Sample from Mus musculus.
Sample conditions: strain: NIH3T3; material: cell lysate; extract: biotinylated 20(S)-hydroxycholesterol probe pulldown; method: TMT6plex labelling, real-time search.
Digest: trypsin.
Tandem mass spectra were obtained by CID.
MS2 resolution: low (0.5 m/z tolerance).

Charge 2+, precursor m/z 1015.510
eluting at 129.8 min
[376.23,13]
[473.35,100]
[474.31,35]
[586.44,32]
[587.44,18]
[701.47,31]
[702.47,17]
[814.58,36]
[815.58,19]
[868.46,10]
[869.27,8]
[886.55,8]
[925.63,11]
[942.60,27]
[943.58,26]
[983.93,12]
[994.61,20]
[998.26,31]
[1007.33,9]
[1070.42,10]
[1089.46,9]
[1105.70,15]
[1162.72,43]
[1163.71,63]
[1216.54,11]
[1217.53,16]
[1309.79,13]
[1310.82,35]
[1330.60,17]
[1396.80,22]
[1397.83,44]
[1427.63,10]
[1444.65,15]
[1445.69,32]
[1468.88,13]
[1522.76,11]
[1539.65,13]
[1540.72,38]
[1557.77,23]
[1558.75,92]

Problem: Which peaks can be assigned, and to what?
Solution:
376.23 → y1
473.35 → y2
586.44 → y3
701.47 → y4
814.58 → y5
942.60 → y6
1105.70 → y7
1162.72 → y8
1309.79 → y9
1396.80 → y10
868.46 → b8
1216.54 → b11
1444.65 → b13
1557.77 → b14
925.63 → y6-NH3
1070.42 → b10-H2O
1427.63 → b13-NH3
1539.65 → b14-H2O
1540.72 → b14-NH3
1007.33 → p-NH3(2+)
474.31 → y2 isotope
702.47 → y4 isotope
815.58 → y5 isotope

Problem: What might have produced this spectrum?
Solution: MQDTSASFGYQLDLPK[TMT6plex] (very strong)

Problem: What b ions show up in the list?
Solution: b8, b11, b13 and b14.

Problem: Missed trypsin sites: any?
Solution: No missed sites.

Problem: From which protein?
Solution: Mitochondrial import receptor subunit TOM40 homolog (Tomm40, Q9QYA2), residues 294 to 309.